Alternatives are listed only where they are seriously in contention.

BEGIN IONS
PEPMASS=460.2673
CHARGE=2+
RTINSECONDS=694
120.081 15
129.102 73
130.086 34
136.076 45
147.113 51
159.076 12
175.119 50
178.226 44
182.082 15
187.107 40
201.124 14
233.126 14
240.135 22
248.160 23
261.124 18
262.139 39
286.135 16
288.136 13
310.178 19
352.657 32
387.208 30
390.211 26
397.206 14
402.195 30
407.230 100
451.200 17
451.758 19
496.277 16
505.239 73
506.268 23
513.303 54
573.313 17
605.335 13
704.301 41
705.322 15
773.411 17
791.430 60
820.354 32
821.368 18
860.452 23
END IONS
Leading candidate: KGVEVPYK, probability 0.90
Modifications: none; Molecular formula: C43H70N10O12; Error: +2.8 ppm; Backbone bonds with an ion: 4 of 7; Observed mass: 918.520 Da; Order taken from the database: G2-V5
Annotation:
129.10 → y1-H2O
130.09 → y1-NH3
136.08 → Y immonium
147.11 → y1
310.18 → y2
387.21 → b7^2
397.21 → b4-NH3
407.23 → y3
451.76 → parent-NH3^2
496.28 → b5-NH3
513.30 → b5
773.41 → b7
791.43 → y7

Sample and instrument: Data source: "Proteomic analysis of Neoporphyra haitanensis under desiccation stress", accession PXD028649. Sampled organism(s): Pyropia haitanensis. Sample conditions: material: thalli; treatment: hydrated (control). The proteins underwent trypsin digestion. Instrument = Orbitrap Fusion Lumos; fragmentation = HCD.